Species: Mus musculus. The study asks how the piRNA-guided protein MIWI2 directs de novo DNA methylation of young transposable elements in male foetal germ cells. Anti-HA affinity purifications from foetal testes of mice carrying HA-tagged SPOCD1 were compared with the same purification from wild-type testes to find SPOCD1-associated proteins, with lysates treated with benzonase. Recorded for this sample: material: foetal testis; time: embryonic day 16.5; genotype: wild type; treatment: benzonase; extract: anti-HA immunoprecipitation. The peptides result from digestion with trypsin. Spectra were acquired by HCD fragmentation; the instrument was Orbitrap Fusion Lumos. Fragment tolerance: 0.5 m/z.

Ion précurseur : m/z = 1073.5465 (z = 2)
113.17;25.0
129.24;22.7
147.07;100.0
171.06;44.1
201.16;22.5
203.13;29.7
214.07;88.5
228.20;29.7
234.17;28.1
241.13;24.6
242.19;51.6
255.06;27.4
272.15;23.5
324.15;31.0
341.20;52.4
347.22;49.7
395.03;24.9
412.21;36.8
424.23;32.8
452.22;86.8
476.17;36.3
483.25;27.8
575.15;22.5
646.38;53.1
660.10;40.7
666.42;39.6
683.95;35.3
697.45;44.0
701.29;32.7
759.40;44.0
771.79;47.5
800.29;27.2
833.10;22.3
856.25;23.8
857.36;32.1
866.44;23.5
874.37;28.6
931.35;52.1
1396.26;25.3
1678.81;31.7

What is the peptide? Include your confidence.
QIVAGLTGDSDGTGDLAVELSK [high, 99%]

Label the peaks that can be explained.
147.07 y(1) | 214.07 a(2) | 234.17 y(2) | 242.19 b(2) | 324.15 b(3)-NH3 | 341.20 b(3) | 347.22 y(3) | 412.21 b(4) | 452.22 b(5)-NH3 | 476.17 y(4) | 575.15 y(5) | 646.38 y(6) | 666.42 b(7)-NH3 | 759.40 y(7) | 874.37 y(8) | 931.35 y(9)

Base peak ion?
The peak at m/z 147.07 is y(1): the last residue (K), charge 1+.